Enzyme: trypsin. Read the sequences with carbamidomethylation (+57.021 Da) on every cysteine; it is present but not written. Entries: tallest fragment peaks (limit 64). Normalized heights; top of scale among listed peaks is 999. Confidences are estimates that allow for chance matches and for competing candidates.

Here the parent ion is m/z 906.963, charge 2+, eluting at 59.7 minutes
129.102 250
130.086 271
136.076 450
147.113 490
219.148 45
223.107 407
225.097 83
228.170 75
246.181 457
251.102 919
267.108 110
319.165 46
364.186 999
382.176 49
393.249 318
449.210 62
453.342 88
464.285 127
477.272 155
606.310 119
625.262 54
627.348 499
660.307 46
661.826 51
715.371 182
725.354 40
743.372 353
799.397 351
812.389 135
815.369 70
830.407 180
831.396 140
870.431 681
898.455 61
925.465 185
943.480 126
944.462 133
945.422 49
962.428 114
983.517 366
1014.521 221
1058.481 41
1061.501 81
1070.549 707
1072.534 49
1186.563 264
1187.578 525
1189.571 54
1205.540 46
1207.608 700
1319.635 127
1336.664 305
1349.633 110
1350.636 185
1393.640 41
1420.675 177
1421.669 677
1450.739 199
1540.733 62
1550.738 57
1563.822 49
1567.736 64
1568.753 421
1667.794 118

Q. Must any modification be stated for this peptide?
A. No.

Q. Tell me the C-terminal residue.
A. Lysine, symbol K.

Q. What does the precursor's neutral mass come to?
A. 1811.911 Da, which is the difference m/z − 1.00728 multiplied by 2.

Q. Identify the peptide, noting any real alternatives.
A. {"SYLLEHSIAGDYAFVK": 0.99}

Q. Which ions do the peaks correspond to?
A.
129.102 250 y1-H2O
130.086 271 y1-NH3
136.076 450 imm(Y)
147.113 490 y1
219.148 45 none
223.107 407 a2
225.097 83 int(HS)
228.170 75 y2-H2O
246.181 457 y2
251.102 919 b2
267.108 110 int(EH)
319.165 46 none
364.186 999 b3
382.176 49 int(YAF)
393.249 318 y3
449.210 62 none
453.342 88 none
464.285 127 y4
477.272 155 b4
606.310 119 b5
625.262 54 none
627.348 499 y5
660.307 46 none
661.826 51 none
715.371 182 a6
725.354 40 b6-H2O
743.372 353 b6
799.397 351 y7
812.389 135 b7-H2O
815.369 70 none
830.407 180 b7
831.396 140 none
870.431 681 y8
898.455 61 precursor-NH3²⁺
925.465 185 b8-H2O
943.480 126 b8
944.462 133 none
945.422 49 none
962.428 114 none
983.517 366 y9
1014.521 221 b9
1058.481 41 none
1061.501 81 none
1070.549 707 y10
1072.534 49 none
1186.563 264 b11
1187.578 525 none
1189.571 54 none
1205.540 46 none
1207.608 700 y11
1319.635 127 y12-NH3
1336.664 305 y12
1349.633 110 b12
1350.636 185 none
1393.640 41 none
1420.675 177 b13
1421.669 677 none
1450.739 199 none
1540.733 62 none
1550.738 57 none
1563.822 49 none
1567.736 64 b14
1568.753 421 none
1667.794 118 none

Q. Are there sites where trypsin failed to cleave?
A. There are none.

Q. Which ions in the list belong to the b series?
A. b2, b3, b4, b5, b6, b7, b8, b9, b11, b12, b13 and b14.

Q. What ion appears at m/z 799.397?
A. For m/z 799.397, the assignment is y7: the last 7 residues (GDYAFVK), charge 1+.

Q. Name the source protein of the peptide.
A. Succinyl-CoA:3-ketoacid-coenzyme A transferase (SMACR_05910, A0A8S8ZW97), residues 193 to 208.